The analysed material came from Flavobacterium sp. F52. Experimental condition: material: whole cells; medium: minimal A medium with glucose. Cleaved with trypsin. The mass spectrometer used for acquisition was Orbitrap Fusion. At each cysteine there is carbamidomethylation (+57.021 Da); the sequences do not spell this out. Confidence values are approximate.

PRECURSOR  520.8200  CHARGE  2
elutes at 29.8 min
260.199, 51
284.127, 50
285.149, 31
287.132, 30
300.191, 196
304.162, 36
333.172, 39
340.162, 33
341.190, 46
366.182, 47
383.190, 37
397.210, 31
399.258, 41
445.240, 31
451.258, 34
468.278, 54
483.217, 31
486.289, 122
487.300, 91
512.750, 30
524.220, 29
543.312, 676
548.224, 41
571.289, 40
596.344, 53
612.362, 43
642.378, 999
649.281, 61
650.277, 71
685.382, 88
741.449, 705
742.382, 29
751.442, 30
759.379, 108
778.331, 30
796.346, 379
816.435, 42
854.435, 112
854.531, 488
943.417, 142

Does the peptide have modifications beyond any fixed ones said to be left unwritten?
No reportable modification.

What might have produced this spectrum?
SVIVVGPELK
Estimated confidence: 99%

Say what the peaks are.
y2 260.199, b3 300.191, internal-VGPE 383.190, internal-GPEL 397.210, b4 399.258, y4-H2O 468.278, y4 486.289, y5 543.312, y6 642.378, y7 741.449, y8 854.531